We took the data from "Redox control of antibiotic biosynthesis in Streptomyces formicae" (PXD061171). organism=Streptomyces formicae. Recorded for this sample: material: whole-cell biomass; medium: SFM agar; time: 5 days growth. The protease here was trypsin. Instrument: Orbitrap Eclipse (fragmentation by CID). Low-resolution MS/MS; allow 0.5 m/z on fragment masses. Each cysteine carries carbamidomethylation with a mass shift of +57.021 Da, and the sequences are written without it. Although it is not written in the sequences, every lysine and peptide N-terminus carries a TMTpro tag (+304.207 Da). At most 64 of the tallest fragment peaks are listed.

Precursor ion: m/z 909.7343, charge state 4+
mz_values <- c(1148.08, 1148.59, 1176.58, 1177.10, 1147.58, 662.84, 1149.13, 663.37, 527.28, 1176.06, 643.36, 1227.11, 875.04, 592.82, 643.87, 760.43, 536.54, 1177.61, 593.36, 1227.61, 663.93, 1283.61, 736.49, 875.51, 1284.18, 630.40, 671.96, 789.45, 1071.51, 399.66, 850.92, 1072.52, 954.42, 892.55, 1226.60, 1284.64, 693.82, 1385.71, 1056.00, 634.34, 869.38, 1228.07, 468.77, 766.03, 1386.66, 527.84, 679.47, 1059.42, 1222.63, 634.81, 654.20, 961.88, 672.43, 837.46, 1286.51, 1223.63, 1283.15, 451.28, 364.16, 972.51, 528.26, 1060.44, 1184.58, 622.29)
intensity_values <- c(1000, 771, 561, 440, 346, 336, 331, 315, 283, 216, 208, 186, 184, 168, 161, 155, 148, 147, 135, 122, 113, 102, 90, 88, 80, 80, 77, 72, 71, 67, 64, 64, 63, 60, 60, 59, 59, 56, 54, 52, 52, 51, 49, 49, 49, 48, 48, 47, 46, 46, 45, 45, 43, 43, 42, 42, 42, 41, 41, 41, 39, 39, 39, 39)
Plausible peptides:
1. NGPGPASSVLTGPSPSAAYGASVVAADLTGGGNK (0.90)
Modifications: only the fixed ones
Error: -0.2 ppm
Matched intensity: 34%
Bond coverage: 12 of 33
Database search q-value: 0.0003
Protein: Putative integrin-like protein (KY5_0175c, A0A291Q101)
Species: Streptomyces formicae
Neutral mass: 3634.908 Da
Residues the ladder does not order: N1-G4, P5-S8, P13-A18, Y19-L28, G32-N33
Annotation: y1 (451.28) | y3 (622.29) | y4 (679.47) | y5 (736.49) | y6 (837.46) | y16++ (892.55) | y22++ (1148.08) | y23++ (1176.58) | y24++ (1227.11) | y25++ (1283.61) | b4 (630.40) | b8 (972.51) | b9 (1071.51) | b9++ (536.54) | b10 (1184.58) | b10++ (592.82) | b11++ (643.36)